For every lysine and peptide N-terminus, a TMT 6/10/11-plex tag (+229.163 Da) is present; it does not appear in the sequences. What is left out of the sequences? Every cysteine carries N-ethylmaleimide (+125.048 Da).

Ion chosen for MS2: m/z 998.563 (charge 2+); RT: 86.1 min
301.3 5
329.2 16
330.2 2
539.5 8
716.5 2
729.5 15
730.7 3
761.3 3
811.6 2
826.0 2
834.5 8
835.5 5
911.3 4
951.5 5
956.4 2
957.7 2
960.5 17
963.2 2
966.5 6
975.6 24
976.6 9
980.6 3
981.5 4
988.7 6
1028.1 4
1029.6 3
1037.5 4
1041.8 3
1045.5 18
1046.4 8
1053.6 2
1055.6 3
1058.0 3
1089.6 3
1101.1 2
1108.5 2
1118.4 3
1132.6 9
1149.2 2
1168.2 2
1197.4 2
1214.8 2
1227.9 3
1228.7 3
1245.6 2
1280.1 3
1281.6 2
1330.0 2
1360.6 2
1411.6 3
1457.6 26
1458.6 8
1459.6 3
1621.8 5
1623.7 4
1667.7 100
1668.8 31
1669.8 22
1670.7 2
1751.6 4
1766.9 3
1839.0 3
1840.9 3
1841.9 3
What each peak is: 716.5 (y7) | 1045.5 (y10) | 1132.6 (y11) | 1245.6 (y12) | 1360.6 (y13) | 1457.6 (y14) | 729.5 (y14(2+)) | 1667.7 (y16) | 834.5 (y16(2+)) | 329.2 (b1) | 539.5 (b3) | 951.5 (b7) | 301.3 (a1) | 1046.4 (y10 iso1) | 1458.6 (y14 iso1) | 1668.8 (y16 iso1)
Proposed peptide: VPLPS[+27.9949]LSPTMQAGTIAR
Conf.: 40%

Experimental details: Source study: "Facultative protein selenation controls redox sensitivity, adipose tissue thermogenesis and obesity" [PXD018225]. Species sampled: Mus musculus. Proteolysis: trypsin. Acquired on LTQ Orbitrap Velos with CID. Fragment tolerance: 0.5 m/z.